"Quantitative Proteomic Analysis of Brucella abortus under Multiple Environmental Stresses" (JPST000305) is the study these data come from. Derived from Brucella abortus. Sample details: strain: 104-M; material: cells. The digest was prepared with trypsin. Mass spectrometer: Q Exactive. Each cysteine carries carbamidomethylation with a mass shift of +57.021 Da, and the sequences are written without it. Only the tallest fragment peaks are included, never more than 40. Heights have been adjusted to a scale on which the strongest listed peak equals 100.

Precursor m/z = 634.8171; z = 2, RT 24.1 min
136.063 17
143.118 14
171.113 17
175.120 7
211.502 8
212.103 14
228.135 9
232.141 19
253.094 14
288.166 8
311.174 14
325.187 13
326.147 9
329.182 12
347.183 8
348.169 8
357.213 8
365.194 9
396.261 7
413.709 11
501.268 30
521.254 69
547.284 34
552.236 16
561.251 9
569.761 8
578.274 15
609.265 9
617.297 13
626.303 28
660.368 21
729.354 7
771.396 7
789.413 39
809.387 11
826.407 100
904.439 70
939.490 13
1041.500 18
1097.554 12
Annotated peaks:
175.120: y1 +R
232.141: y2 +G
547.284: y5 +SVE
660.368: y6 +I
789.413: y7 +E
904.439: y8 +D
1041.500: y9 +H
521.254: y9^2
578.274: y10^2 +N
228.135: b2 +LN
365.194: b3 +H
609.265: b5 +DE
809.387: b7 +IS
771.396: y7-H2O
569.761: y10-NH3^2
347.183: b3-H2O
348.169: b3-NH3
626.303: parent-NH3^2
253.094: int. HD
Candidate peptides:
  LNHDEISVEGR, probability 99%
Molecular formula: C52H85N17O20
Error: +3.1 ppm
Matched intensity: 53%
Cleavages seen: 9 of 10
From protein: Phenazine biosynthesis protein, PhzF family (BruAb1_0110, Q57FQ8)
Order taken from the database: V8-E9
Looks chimeric with: VAGTLPNNPEQK [z=2] - b2 171.113, b4 329.182, y4 501.268, y6 729.354, y7 826.407, y8 939.490